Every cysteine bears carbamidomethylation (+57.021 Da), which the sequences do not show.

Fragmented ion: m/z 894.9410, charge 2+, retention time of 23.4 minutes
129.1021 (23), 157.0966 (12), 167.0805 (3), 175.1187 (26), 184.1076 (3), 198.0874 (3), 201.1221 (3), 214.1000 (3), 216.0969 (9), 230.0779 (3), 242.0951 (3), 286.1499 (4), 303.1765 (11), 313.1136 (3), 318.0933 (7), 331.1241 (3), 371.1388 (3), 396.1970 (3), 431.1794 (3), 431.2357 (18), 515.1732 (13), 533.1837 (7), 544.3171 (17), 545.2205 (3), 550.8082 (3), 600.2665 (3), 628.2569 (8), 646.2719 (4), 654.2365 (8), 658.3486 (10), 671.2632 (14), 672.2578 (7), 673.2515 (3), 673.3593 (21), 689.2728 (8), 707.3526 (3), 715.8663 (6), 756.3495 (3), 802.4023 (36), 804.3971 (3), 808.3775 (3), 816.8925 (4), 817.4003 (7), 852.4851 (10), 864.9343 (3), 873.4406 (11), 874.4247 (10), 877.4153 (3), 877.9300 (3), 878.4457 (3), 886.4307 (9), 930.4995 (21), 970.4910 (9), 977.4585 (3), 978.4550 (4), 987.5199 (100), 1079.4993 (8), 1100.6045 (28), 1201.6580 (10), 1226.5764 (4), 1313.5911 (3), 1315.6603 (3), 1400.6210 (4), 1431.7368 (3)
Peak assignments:
a1 129.1021
b1 157.0966
y1 175.1187
internal NT-H2O 198.0874
internal NT 216.0969
internal DN 230.0779
y2-NH3 286.1499
y2 303.1765
internal DNT-H2O 313.1136
internal SDD 318.0933
internal DNT 331.1241
y3 431.2357
y4 544.3171
y9++ 550.8082
y11++ 658.3486
b6-H2O 671.2632
y5 673.3593
b6 689.2728
y12-NH3++ 707.3526
y12++ 715.8663
y6 802.4023
y14-NH3++ 808.3775
y14++ 816.8925
y14++ iso1 817.4003
prec-NH3++ 886.4307
y7 930.4995
y8-NH3 970.4910
y8 987.5199
y9 1100.6045
y10 1201.6580
Proposed peptides:
1. (+43.01)-LSDDNTIGKEEIQQR (99%)
Chemical formula: C72H121N23O30
Calculated mass: 1787.8650 Da
Error: +1.4 ppm
Intensity explained: 73%
Bond coverage: 13 of 14
Taxon: Homo sapiens

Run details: The specimen is from Homo sapiens. Recorded for this sample: material: lung tissue; clinical group: adjacent non-tumor lung; method: label-free LC-MS/MS, Q Exactive, basic reversed-phase fractionation; fraction: bRPLC fraction 12. Cleavage enzyme: trypsin. For these spectra the fragmentation method was HCD.